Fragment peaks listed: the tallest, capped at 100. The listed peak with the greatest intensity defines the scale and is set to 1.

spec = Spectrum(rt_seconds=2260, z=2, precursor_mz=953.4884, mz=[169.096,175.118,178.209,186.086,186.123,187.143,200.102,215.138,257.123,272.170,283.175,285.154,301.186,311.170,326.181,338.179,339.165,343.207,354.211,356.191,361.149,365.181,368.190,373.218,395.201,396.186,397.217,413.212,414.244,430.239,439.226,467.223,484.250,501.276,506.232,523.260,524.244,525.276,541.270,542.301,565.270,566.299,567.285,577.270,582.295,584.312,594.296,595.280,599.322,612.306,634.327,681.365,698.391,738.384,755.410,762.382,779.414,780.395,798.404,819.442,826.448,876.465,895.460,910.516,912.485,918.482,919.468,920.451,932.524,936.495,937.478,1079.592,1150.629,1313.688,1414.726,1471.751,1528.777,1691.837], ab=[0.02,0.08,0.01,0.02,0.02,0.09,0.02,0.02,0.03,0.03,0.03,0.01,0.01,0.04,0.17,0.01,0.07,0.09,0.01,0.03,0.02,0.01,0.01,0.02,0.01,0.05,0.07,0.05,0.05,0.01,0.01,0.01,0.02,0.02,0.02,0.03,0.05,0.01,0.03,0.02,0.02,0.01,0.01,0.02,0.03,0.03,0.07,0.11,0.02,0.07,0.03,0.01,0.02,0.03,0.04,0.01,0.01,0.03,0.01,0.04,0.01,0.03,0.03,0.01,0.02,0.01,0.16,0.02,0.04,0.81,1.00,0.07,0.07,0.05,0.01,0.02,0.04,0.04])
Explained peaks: 175.118 -> y1+ | 187.143 -> a2+ | 215.138 -> b2+ | 272.170 -> y2+ | 356.191 -> y3-NH3+ | 373.218 -> y3+ | 634.327 -> y5+ | 819.442 -> y6+ | 932.524 -> y7+ | 1079.592 -> y8+ | 1150.629 -> y9+ | 1313.688 -> y10+ | 1414.726 -> y11+ | 1471.751 -> y12+ | 1528.777 -> y13+ | 1691.837 -> y14+
ID: TIYGGTYAFLK(cam)NFTPR (90%)
PTMs: carbamidomethylation on K11 | Chemical formula: C90H132N22O24 | Calculated monoisotopic mass: 1904.9785 Da | Bond coverage: 13 of 15 | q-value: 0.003 | Protein match: Cystathionine gamma-synthase (Fjoh_2131, A5FI08) | Protein positions: 107-122 | Species: Flavobacterium johnsoniae | Precursor neutral mass: 1904.962 Da

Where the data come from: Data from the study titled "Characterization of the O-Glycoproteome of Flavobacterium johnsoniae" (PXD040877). The sample was obtained from Flavobacterium johnsoniae UW101. Digestion: trypsin. Analysis was carried out on Orbitrap Fusion Lumos.